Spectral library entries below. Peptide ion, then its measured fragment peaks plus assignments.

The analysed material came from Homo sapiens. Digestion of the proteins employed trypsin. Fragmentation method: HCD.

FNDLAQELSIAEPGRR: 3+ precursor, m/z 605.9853
mz:120.0815 int:61 Imm-F
mz:175.1198 int:6 y1+
mz:217.0980 int:14
mz:230.0775 int:4 int(ND)
mz:234.1245 int:5 a2+
mz:245.0930 int:10 b2-NH3+
mz:249.1243 int:12
mz:262.1196 int:16 b2+
mz:276.1698 int:6
mz:277.1193 int:26
mz:360.1190 int:6 b3-NH3+
mz:377.1468 int:26 b3+
mz:390.2037 int:6
mz:427.1985 int:4
mz:445.2096 int:15
mz:468.2721 int:5 y4-NH3+
mz:477.2846 int:4
mz:485.2965 int:13 y4+
mz:499.7943 int:9 y9++
mz:520.2820 int:4
mz:530.2628 int:5
mz:548.2733 int:9
mz:551.3323 int:100
mz:564.3140 int:12 y10++
mz:619.8322 int:11 y11-NH3++
mz:628.3435 int:31 y11++
mz:633.3616 int:5
mz:643.3466 int:5
mz:646.3457 int:4
mz:663.8621 int:83 y12++
mz:720.4053 int:38 y13++
mz:721.4270 int:24
mz:722.4434 int:7
mz:769.4106 int:4 y14-NH3++
mz:777.9189 int:64 y14++
mz:822.4861 int:19
mz:826.4286 int:6 y15-NH3++
mz:834.9405 int:31 y15++
mz:840.4245 int:5
mz:935.5712 int:10
Confidence: very strong

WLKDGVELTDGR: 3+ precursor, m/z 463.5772
mz:129.1020 int:44
mz:132.0806 int:20
mz:147.1129 int:6
mz:158.0922 int:8 y1-NH3+
mz:159.0915 int:48 Imm-W
mz:170.0599 int:39
mz:175.1188 int:12 y1+
mz:185.1645 int:7
mz:197.1284 int:14 int(LT-H2O)
mz:199.1803 int:6
mz:215.1132 int:8 y2-NH3+
mz:215.1389 int:10 int(LT)
mz:217.0818 int:5 int(TD)
mz:232.1400 int:100 y2+
mz:244.1284 int:7 int(KD)
mz:244.1653 int:12
mz:255.1489 int:10
mz:272.1240 int:6 int(DGV)
mz:272.1756 int:16 a2+
mz:327.6830 int:24
mz:336.1974 int:6
mz:347.1668 int:36 y3+
mz:372.2234 int:8
mz:400.2191 int:5 int(KDGV)
mz:411.2391 int:6 b3-NH3+
mz:431.1888 int:6 y4-NH3+
mz:448.2140 int:71 y4+
mz:485.3073 int:12
mz:529.2623 int:8
mz:543.2874 int:9 b4+
mz:545.2786 int:7 y10++
mz:561.2981 int:53 y5+
mz:583.2866 int:15 b5-NH3+
mz:672.3313 int:17 y6-H2O+
mz:690.3408 int:34 y6+
mz:699.3818 int:7 b6+
mz:828.4223 int:10 b7+
mz:846.4308 int:12 y8+
mz:943.4468 int:7 y9-H2O+
mz:961.4576 int:23 y9+
Confidence: very strong

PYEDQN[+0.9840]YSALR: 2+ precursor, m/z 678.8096
mz:101.0712 int:9 Imm-Q
mz:102.0551 int:15 Imm-E
mz:110.0716 int:14
mz:120.0811 int:24
mz:129.1024 int:28
mz:136.0757 int:42 Imm-Y
mz:147.1126 int:13
mz:157.1333 int:12 int(AL-CO)
mz:171.1126 int:10
mz:175.1192 int:42 y1+
mz:185.0919 int:8
mz:185.1284 int:12 int(AL)
mz:199.1080 int:9
mz:212.1031 int:8
mz:213.0870 int:8
mz:233.1284 int:100 a2+
mz:261.1232 int:53 b2+
mz:289.1610 int:8
mz:304.1605 int:10
mz:359.2385 int:9 y3+
mz:360.1976 int:20
mz:390.1657 int:23 b3+
mz:431.2380 int:13
mz:446.2719 int:11 y4+
mz:505.1926 int:25 b4+
mz:532.2849 int:19
mz:586.8108 int:12
mz:609.3356 int:67 y5+
mz:716.3568 int:20
mz:718.3457 int:9
mz:724.3629 int:43 y6+
mz:725.3545 int:10
mz:802.3831 int:13
mz:835.3923 int:11 y7-NH3+
mz:852.4232 int:33 y7+
mz:967.4484 int:26 y8+
mz:968.4652 int:14
mz:1096.4901 int:44 y9+
mz:1259.5509 int:20 y10+
mz:1260.5328 int:8
Confidence: very strong

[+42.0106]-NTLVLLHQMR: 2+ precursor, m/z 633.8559
mz:120.0817 int:15
mz:157.1342 int:33
mz:175.1191 int:10 y1+
mz:177.1028 int:16
mz:185.1294 int:13
mz:232.0039 int:11
mz:255.0194 int:44
mz:258.1097 int:40 b2+
mz:273.0304 int:16
mz:274.0139 int:29
mz:284.0110 int:14
mz:297.0310 int:13
mz:371.1937 int:71 b3+
mz:397.8593 int:18
mz:399.2274 int:12 y6++
mz:429.9808 int:57
mz:434.2209 int:15 y3+
mz:454.9818 int:29
mz:468.0105 int:22
mz:470.2625 int:55 b4+
mz:471.9883 int:10
mz:480.9596 int:15
mz:482.9707 int:16
mz:483.9635 int:11
mz:496.9942 int:58
mz:500.7427 int:11
mz:509.9936 int:28
mz:511.2842 int:13
mz:539.0032 int:12
mz:571.2817 int:50 y4+
mz:583.3485 int:31 b5+
mz:625.8450 int:24
mz:684.3677 int:54 y5+
mz:746.3409 int:42
mz:746.8525 int:10
mz:768.4292 int:29
mz:790.5019 int:13
mz:797.4502 int:100 y6+
mz:896.5211 int:57 y7+
mz:1082.5249 int:24
Confidence: very strong